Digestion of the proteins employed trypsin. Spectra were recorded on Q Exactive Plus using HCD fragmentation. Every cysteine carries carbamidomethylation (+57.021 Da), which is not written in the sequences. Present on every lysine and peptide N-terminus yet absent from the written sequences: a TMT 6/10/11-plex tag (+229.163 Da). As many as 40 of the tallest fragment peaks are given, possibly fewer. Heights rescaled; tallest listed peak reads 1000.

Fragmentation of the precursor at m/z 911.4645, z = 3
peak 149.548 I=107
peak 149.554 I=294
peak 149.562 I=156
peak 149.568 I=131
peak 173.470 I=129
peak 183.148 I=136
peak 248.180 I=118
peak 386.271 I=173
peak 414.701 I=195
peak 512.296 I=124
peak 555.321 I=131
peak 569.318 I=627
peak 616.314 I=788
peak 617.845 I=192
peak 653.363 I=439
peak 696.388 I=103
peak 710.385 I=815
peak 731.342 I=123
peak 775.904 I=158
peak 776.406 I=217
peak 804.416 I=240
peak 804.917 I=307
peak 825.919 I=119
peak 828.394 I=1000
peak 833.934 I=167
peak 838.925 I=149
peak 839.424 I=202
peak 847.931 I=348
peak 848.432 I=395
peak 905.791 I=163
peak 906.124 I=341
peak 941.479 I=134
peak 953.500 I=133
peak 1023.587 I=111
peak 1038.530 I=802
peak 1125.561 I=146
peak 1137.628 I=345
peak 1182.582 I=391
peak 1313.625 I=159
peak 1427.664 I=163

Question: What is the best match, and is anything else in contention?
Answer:
1) RPGQQLNNPANMGSPLPDGAGQQR (prob. 99%)

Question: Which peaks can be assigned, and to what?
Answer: y8+ 828.394, b11++ 710.385, y10+ 1038.530, y6+ 616.314, b8++ 569.318, b10++ 653.363, b14++ 13C 848.432, y12+ 1182.582, b14++ 847.931, b8+ 1137.628, prec-NH3+++ 13C 906.124, b13++ 13C 804.917, b13++ 804.416, b12++ 13C 776.406, b14-NH3++ 839.424, y8++ 414.701, b9++ 617.845, b1+ 386.271, prec-NH3+++ 905.791, y14+ 1427.664, y13+ 1313.625, b12++ 775.904, b14-H2O++ 838.925, y11+ 1125.561, y9+ 941.479, b7++ 512.296, y7+ 731.342, b7+ 1023.587

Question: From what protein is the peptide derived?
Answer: LisH domain-containing protein (CTHT_0047260, G0S9V0, Chaetomium thermophilum), residues 502 to 525.

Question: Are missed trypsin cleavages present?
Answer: None were missed.